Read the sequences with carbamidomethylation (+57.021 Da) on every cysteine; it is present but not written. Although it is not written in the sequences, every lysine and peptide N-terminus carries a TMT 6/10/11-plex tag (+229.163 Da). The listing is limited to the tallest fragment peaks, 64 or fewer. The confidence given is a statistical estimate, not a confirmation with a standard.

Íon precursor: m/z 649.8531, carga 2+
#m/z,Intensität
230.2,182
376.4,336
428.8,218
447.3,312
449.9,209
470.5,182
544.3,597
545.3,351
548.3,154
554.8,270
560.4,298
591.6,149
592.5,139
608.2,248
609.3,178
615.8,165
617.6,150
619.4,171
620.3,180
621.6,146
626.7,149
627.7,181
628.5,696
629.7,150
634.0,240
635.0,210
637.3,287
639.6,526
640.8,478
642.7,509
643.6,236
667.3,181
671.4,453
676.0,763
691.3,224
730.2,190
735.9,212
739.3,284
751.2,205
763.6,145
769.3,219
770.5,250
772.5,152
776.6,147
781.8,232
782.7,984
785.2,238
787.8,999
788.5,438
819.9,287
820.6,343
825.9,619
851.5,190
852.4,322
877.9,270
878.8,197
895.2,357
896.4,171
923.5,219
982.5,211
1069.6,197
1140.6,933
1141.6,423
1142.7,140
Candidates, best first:
1. SMCMLAK	90%
Chemical formula: C49[13C]8H101N11[15N]2O14S3; Precursor mass error: -3.5 ppm; Share of listed intensity explained: 14%; Backbone bonds with an ion: 6 of 6; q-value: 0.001; Neutral mass: 1297.692 Da
Assignments: 376.4 = y1; 447.3 = y2; 560.4 = y3; 608.2 = b3; 691.3 = y4; 739.3 = b4; 851.5 = y5; 852.4 = b5; 923.5 = b6; 982.5 = y6

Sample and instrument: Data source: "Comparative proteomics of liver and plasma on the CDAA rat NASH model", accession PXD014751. The sample was sourced from Rattus norvegicus. The sample: strain: Han Wistar (RjHan:WI); time: 12 weeks on diet; diet: CDAA and CSAA animals mixed in one TMT plex. The protein sample was treated with trypsin for digestion. Instrument: Orbitrap Fusion Lumos, CID. Fragment masses are of low resolution, good to about 0.5 m/z.